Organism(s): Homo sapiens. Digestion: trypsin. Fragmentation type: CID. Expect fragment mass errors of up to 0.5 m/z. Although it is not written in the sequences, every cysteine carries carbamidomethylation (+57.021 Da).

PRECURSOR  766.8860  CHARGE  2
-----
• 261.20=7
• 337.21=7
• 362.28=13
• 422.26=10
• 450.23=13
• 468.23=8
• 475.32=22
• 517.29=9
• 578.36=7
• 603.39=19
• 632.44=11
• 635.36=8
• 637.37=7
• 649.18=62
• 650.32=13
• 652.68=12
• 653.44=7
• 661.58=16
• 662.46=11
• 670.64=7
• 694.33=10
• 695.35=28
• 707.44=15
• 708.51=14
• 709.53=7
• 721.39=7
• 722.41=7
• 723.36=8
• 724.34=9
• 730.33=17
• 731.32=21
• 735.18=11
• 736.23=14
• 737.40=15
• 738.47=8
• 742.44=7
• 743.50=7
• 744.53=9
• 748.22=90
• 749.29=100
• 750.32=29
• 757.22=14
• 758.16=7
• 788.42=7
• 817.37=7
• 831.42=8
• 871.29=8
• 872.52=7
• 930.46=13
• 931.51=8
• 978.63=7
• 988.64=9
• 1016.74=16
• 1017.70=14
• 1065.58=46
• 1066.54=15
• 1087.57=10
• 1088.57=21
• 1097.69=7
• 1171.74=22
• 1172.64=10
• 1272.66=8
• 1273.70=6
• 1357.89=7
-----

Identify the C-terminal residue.
Lysine, symbol K.

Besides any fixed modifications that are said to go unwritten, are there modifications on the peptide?
Yes, it carries cyclisation to pyroglutamate on the N-terminus and oxidation on M7.

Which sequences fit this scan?
1) [Gln->pyro-Glu]-QVGSISM[Oxidation]DLQLTNK [99%]

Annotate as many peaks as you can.
261.20 is y2 | 337.21 is b4-18 | 362.28 is y3 | 450.23 is b5-18 | 468.23 is b5 | 475.32 is y4 | 603.39 is y5 | 817.37 is b8 | 831.42 is y7 | 930.46 is b9 | 931.51 is b9 M+1 | 978.63 is y8 | 1065.58 is y9 | 1066.54 is y9 M+1 | 1171.74 is b11 | 1172.64 is b11 M+1 | 1272.66 is b12 | 1273.70 is b12 M+1

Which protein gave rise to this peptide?
AP-1 complex subunit beta-1 (AP1B1, Q10567), residues 741 to 754.

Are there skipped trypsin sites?
No.